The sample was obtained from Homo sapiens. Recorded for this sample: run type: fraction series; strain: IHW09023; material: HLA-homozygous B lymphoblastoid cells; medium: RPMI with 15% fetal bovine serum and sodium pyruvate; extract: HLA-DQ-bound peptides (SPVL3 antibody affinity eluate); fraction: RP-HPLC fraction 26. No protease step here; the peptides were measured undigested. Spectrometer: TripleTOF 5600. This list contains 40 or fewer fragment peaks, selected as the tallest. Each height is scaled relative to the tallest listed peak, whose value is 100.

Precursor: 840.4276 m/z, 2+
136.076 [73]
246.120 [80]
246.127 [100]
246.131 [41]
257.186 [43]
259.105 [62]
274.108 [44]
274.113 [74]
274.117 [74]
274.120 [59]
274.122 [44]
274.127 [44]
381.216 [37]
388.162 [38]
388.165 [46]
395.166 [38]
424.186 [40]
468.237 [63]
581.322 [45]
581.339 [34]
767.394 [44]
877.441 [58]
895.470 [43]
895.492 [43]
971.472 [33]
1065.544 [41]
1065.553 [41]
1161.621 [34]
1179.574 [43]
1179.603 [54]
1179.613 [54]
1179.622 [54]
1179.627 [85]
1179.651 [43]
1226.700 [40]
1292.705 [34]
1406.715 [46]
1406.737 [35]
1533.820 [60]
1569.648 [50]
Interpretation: SWNLNGLQADLSSFK
Assignment confidence: 99%
Other contenders: none close
Molecular formula: C75H114N20O24 | Error: +5.5 ppm | Intensity explained: 34% | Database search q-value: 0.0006 | Protein match: Low affinity immunoglobulin epsilon Fc receptor (FCER2, P06734) | Organism: Homo sapiens | Neutral mass: 1678.841 Da
Annotation: 381.216: y3; 468.237: y4; 581.322: y5; 767.394: y7; 895.470: y8; 1065.553: y10; 1179.603: y11; 1292.705: y12; 1406.737: y13; 274.120: b2; 388.162: b3; 877.441: y8-H2O; 1161.621: y11-H2O; 246.127: a2